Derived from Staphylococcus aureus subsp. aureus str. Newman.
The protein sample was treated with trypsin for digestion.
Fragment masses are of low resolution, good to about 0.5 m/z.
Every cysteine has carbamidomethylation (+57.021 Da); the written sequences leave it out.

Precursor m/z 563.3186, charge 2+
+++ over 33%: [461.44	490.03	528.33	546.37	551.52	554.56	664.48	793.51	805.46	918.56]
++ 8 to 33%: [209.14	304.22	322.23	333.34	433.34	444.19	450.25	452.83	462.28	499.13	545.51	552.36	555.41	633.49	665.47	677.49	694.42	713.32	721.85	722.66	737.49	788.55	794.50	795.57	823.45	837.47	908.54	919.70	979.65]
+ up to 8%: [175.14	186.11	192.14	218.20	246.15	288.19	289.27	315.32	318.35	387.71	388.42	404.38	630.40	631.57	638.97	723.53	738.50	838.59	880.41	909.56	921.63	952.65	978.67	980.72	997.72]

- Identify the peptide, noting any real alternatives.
  FGKEIYVAAK
Chance of being right: 99%

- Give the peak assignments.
  - 218.20: y2+
- 288.19: b5++
- 289.27: y3+
- 315.32: b3-H2O+
- 333.34: b3+
- 444.19: b4-H2O+
- 461.44: y8++
- 462.28: b4+
- 490.03: y9++
- 551.52: y5+
- 552.36: y5+ M+1
- 554.56: prec-H2O++
- 664.48: y6+
- 665.47: y6+ M+1
- 793.51: y7+
- 794.50: y7+ M+1
- 837.47: b7+
- 838.59: b7+ M+1
- 908.54: b8+
- 909.56: b8+ M+1
- 921.63: y8+
- 978.67: y9+
- 979.65: b9+
- 980.72: b9+ M+1

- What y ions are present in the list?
  y2, y3, y5, y6, y7, y8 and y9.